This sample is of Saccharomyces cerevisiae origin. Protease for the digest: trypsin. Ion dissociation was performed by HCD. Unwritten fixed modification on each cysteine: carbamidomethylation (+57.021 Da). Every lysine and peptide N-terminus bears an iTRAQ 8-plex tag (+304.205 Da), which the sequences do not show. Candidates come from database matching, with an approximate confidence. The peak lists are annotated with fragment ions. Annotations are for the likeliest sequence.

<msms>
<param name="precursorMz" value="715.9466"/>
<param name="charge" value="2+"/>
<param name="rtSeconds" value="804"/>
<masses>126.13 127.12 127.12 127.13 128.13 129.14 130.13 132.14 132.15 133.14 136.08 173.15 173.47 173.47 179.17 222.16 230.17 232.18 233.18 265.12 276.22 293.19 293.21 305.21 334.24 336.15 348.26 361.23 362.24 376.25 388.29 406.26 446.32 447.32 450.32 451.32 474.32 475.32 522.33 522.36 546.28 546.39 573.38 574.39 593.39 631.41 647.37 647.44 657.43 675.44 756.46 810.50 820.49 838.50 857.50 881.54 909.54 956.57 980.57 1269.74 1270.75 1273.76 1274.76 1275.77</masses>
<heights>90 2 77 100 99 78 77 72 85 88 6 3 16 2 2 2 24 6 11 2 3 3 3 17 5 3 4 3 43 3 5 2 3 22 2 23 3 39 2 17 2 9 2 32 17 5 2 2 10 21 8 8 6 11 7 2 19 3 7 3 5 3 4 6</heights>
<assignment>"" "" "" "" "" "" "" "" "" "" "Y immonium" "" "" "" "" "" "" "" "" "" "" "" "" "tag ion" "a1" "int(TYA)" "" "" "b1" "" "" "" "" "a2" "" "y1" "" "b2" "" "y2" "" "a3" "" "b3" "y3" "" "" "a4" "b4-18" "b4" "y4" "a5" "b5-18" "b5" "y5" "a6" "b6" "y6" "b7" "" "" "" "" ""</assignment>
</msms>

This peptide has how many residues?
8 residues.

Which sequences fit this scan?
GIVTYAAK (prob. 99%)